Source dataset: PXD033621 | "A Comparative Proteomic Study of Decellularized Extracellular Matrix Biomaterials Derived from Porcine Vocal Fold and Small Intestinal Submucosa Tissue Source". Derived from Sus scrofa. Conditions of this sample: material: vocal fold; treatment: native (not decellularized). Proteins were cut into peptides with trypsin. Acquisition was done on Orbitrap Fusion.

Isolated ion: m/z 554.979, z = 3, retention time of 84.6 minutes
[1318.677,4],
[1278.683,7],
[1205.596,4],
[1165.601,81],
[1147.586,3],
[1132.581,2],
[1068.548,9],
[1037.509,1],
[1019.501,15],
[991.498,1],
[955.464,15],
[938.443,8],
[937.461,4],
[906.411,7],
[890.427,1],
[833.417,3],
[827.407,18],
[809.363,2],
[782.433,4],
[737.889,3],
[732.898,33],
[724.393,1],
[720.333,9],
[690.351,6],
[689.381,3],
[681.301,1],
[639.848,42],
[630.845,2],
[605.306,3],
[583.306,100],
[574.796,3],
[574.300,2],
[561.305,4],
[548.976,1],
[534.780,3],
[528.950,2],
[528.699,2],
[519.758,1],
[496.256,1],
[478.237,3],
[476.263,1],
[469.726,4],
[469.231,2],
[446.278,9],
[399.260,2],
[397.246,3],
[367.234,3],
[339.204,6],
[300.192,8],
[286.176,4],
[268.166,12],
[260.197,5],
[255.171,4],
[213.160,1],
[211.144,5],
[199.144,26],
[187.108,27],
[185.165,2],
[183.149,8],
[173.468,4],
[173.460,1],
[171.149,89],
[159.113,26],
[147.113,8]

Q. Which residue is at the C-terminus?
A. It is lysine (K).

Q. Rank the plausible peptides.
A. {"VVSVLPIQHEDWLK": "secure, 99%"}

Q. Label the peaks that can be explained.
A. 147.11 = y1+, 159.11 = internal VS-CO, 171.15 = a2+, 183.15 = internal LP-CO, 185.17 = internal VL-CO, 187.11 = internal VS, 199.14 = b2+, 211.14 = internal LP, 213.16 = internal VL, 260.20 = y2+, 268.17 = b3-H2O+, 286.18 = b3+, 300.19 = internal SVL, 339.20 = internal PIQ, 367.23 = b4-H2O+, 397.25 = internal SVLP, 399.26 = internal VSVL, 446.28 = y3+, 469.23 = y7-H2O++, 469.73 = y7-NH3++, 476.26 = internal PIQH, 478.24 = y7++, 534.78 = y8++, 548.98 = precursor-H2O+++, 561.31 = y4+, 574.30 = y9-H2O++, 574.80 = y9-NH3++, 583.31 = y9++, 605.31 = internal PIQHE, 630.85 = y10-H2O++, 639.85 = y10++, 689.38 = y11++, 690.35 = y5+, 720.33 = internal PIQHED, 732.90 = y12++, 782.43 = y13++, 827.41 = y6+, 937.46 = y7-H2O+, 938.44 = y7-NH3+, 955.46 = y7+, 1068.55 = y8+, 1147.59 = y9-H2O+, 1165.60 = y9+, 1278.68 = y10+

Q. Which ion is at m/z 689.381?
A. The ion at m/z 689.381 is y11++, corresponding to the last 11 residues (VLPIQHEDWLK), charge 2+.